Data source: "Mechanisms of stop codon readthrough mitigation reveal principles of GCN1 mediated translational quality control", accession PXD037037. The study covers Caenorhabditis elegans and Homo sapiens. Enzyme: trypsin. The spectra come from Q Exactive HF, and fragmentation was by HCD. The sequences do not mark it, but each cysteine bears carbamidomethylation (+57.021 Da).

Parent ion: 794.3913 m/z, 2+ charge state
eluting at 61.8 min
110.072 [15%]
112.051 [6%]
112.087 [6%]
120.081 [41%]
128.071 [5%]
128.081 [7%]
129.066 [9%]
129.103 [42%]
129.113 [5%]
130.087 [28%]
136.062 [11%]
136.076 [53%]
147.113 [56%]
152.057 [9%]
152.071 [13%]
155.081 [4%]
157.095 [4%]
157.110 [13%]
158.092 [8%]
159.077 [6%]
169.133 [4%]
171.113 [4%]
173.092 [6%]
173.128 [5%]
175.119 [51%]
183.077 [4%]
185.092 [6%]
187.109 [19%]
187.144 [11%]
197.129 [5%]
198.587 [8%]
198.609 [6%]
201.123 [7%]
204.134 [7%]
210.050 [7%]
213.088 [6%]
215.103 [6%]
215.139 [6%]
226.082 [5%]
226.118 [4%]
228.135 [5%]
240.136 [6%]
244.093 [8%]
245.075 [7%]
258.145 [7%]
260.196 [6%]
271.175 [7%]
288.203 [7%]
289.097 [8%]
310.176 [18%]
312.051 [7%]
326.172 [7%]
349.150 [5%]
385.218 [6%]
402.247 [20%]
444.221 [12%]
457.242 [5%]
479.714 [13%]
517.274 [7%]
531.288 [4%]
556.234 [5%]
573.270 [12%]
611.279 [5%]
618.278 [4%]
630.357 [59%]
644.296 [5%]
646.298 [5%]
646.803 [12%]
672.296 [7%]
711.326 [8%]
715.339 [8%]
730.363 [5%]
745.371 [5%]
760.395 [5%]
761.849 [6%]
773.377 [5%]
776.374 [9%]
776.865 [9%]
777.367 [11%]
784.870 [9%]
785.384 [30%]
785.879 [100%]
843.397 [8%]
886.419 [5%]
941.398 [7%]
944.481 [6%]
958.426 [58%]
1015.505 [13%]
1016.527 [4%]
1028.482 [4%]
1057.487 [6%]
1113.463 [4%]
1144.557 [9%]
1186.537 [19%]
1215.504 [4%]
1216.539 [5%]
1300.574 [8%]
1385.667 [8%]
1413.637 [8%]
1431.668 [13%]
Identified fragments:
112.087	Imm-R-17
129.113	a1
157.110	y1-18
158.092	y1-17
159.077	int. SA
175.119	y1
187.109	int. DV-28
215.103	int. DV
228.135	int. NL
244.093	int. QD
271.175	y2-17
288.203	y2
385.218	y3-17
402.247	y3
444.221	b4
479.714	b9(2+)
531.288	y4
556.234	b5-17
573.270	b5
630.357	y5
644.296	b6
715.339	b7
745.371	y6
785.384	precursor-18(2+)
785.879	precursor-17(2+)
843.397	b8
941.398	b9-17
944.481	y8
958.426	b9
1015.505	y9
1057.487	b10
1144.557	y10
1186.537	b11
1300.574	b12
1385.667	a13
1413.637	b13
1431.668	y13
Best candidate: RSAEEAAQDVENLR, probability 0.99
Modifications: none
Formula: C63H106N22O26
Monoisotopic mass: 1586.7649 Da
Intensity explained: 49%
Bonds covered: 11 of 13
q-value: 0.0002
Taxon: Caenorhabditis elegans
Neutral mass: 1586.768 Da